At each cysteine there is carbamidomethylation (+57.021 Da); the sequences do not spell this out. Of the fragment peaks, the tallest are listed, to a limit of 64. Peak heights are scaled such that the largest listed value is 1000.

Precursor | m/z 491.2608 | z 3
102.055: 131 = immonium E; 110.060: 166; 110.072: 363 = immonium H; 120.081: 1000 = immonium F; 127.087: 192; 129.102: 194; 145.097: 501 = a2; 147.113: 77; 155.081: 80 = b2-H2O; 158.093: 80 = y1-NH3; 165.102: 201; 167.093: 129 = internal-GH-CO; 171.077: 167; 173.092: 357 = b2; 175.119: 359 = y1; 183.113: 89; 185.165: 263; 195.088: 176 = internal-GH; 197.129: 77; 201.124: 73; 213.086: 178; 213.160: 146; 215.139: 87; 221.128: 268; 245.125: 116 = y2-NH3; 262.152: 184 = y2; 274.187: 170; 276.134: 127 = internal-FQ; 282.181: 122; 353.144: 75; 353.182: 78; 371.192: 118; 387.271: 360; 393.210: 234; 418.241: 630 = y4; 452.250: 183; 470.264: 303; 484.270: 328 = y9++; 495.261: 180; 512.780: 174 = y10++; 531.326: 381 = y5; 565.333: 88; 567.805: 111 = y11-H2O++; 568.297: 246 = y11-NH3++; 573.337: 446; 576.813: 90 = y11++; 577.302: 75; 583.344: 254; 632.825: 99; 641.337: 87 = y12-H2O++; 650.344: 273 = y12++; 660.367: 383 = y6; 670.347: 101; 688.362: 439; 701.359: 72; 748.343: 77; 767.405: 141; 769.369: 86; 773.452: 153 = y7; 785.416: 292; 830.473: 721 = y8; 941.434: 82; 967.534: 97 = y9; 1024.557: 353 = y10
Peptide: ATFQGHGIELGVSR (confidence 0.99)
Modified residues: none | Mass error: +1.8 ppm | Bonds covered: 11 of 13 | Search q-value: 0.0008 | Protein match: V-type ATP synthase beta chain (atpB, E6MFQ1) | Species: Pseudoramibacter alactolyticus

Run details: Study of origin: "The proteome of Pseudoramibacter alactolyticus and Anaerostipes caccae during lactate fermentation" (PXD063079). Species in the dataset: Anaerostipes caccae and Pseudoramibacter alactolyticus. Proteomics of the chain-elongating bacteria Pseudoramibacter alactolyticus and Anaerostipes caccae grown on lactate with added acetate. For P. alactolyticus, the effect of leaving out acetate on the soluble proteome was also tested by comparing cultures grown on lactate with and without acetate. Experimental condition: material: cells; time: mid-exponential phase. The enzyme used for digestion was trypsin. Data were collected with HCD fragmentation on Q Exactive.